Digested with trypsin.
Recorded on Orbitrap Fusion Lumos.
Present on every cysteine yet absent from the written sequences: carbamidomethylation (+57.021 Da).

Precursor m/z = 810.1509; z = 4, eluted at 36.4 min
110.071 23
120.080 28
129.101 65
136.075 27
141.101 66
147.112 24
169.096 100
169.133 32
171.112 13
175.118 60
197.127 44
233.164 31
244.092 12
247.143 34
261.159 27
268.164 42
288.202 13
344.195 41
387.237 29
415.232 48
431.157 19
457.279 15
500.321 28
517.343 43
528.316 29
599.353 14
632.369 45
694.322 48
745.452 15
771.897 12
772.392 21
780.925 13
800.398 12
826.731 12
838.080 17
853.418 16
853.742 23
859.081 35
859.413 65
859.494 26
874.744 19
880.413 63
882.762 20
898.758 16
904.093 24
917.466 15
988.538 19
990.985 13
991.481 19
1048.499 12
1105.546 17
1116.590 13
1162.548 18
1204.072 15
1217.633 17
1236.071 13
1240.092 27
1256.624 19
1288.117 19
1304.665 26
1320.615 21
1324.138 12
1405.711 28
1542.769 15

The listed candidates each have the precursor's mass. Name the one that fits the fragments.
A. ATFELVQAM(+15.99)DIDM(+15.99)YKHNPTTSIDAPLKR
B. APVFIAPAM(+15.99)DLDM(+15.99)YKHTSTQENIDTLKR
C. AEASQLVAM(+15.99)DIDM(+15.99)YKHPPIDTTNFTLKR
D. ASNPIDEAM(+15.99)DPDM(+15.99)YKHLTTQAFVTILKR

B, APVFIAPAM(+15.99)DLDM(+15.99)YKHTSTQENIDTLKR. Looking at matched b and y ions, we get 1 for A, 24 for B, 2 for C and 1 for D.

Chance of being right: 99%
Ion assignments: 175.118 [y1], 517.343 [y4], 632.369 [y5], 745.452 [y6], 859.494 [y7], 988.538 [y8], 1116.590 [y9], 1217.633 [y10], 1304.665 [y11], 1405.711 [y12], 1542.769 [y13], 771.897 [y13^2], 917.466 [y15^2], 990.985 [y16^2], 1048.499 [y17^2], 1162.548 [y19^2], 1236.071 [y20^2], 880.413 [y22^3], 904.093 [y23^3], 169.096 [b2], 268.164 [b3], 415.232 [b4], 528.316 [b5], 599.353 [b6], 500.321 [y4-17], 1204.072 [y20-64^2], 141.101 [a2], 387.237 [a4], 169.133 [PV-28 internal], 197.127 [PV internal], 233.164 [FI-28 internal], 244.092 [EN internal], 247.143 [VF internal], 261.159 [FI internal], 344.195 [PVF internal], 431.157 [PAM(+15.99)D internal], 457.279 [PVFI internal], 110.071 [immonium H], 120.080 [immonium F], 136.075 [immonium Y], 772.392 [y13^2 iso1], 991.481 [y16^2 iso1]